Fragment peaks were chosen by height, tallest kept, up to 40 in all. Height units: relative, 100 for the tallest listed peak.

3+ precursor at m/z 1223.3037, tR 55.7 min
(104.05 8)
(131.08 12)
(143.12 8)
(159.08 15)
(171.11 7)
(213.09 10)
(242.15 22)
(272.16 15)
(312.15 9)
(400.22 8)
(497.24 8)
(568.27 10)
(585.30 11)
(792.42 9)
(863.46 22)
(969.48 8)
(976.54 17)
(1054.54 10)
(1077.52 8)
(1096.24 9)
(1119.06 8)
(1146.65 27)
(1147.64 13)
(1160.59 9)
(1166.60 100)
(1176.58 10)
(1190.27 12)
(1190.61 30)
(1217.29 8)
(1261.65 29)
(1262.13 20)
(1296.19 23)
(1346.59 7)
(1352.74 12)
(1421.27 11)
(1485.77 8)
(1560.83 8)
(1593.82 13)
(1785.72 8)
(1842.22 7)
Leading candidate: VAPDVTDEHIAELSRVFLDEGLDGLIATNTTLSR - 90%
Mods: none
Intensity explained: 60%
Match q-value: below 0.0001
Protein match: Dihydroorotate dehydrogenase (quinone) (pyrD, B2UNA2)
Residues: 222-255
Neutral mass: 3666.889 Da
Peak assignments: 143.12: a2; 171.11: b2; 312.15: internal PDV; 400.22: internal IATN; 792.42: y7; 863.46: y8; 976.54: y9; 1054.54: b19++; 1077.52: b10; 1119.06: b20++; 1146.65: y11; 1166.60: y32+++; 1190.27: y33+++; 1190.61: y33+++ iso1; 1217.29: parent-H2O+++; 1296.19: y24++; 1352.74: y25++; 1421.27: y26++; 1485.77: y27++; 1560.83: y15; 1593.82: y29++

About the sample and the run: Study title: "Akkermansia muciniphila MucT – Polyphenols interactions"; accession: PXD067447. Species: Akkermansia muciniphila ATCC BAA-835. Sample details: strain: MucT (ATCC BAA-835); material: cells; medium: basal medium; treatment: vehicle control; time: 21 h. The proteins were cleaved with trypsin. Tandem mass spectra were obtained on Orbitrap Exploris 480 by means of HCD fragmentation.